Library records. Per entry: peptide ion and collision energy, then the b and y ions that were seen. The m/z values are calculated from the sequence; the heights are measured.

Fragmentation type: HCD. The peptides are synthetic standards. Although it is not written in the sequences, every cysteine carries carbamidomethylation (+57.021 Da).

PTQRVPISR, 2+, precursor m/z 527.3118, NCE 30
175.119	999	y1+
199.108	225	b2+
262.151	135	y2+
340.198	135	b6++
396.740	45	b7++
428.262	146	y7++
440.256	45	b8++
472.288	674	y4+
478.785	135	y8++
483.267	258	b4+
571.356	404	y5+
582.336	370	b5+
792.473	191	b7+
879.505	449	b8+

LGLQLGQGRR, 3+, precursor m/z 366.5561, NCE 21
171.113	40	b2+
287.164	30	y5++
343.706	90	y6++
407.736	190	y7++
464.278	240	y8++
492.789	999	y9++

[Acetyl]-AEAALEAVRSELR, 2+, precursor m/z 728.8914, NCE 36
175.119	679	y1+
243.098	480	b2+
288.203	579	y2+
314.135	999	b3+
380.227	30	y6++
385.172	799	b4+
415.746	529	y7++
417.246	30	y3+
480.267	60	y8++
498.256	210	b5+
504.278	170	y4+
536.809	50	y9++
572.328	130	y10++
607.846	709	y11++
627.298	110	b6+
660.379	40	y5+
672.367	90	y12++
698.336	60	b7+
759.447	20	y6+
830.484	60	y7+
953.505	70	b9+
959.527	60	y8+
1040.537	30	b10+
1072.611	40	y9+
1143.648	30	y10+
1169.580	430	b11+
1282.664	220	b12+

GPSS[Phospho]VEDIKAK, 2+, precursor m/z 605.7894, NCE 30
147.113	470	y1+
155.081	659	b2+
218.150	609	y2+
242.114	380	b3+
346.245	529	y3+
459.329	490	y4+
532.737	80	b10++
574.356	390	y5+
577.279	410	y10++
703.398	999	y6+
752.250	230	b7+
802.467	370	y7+
865.334	90	b8+
969.465	260	y8+
993.429	110	b9+
1056.497	240	y9+
1064.466	90	b10+

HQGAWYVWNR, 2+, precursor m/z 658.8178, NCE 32
175.119	160	y1+
266.125	470	b2+
289.162	50	y2+
323.146	50	b3+
394.183	60	b4+
475.241	150	y3+
574.310	130	y4+
580.263	30	b5+
737.373	190	y5+
743.326	40	b6+
842.394	30	b7+
923.452	200	y6+
994.489	150	y7+
1028.474	20	b8+
1051.511	999	y8+
1179.569	430	y9+

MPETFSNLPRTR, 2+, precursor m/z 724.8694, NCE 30
175.119	290	y1+
229.101	30	b2+
276.167	80	y2+
358.143	190	b3+
459.191	90	b4+
495.778	80	y8++
529.320	220	y4+
546.301	669	y9++
606.259	30	b5+
610.823	240	y10++
642.405	40	y5+
659.349	999	y11++
756.448	30	y6+
807.334	30	b7+
843.480	180	y7+
920.418	40	b8+
990.548	70	y8+
1091.596	110	y9+
1173.572	30	b10+
1220.638	90	y10+
1274.620	130	b11+
1317.691	40	y11+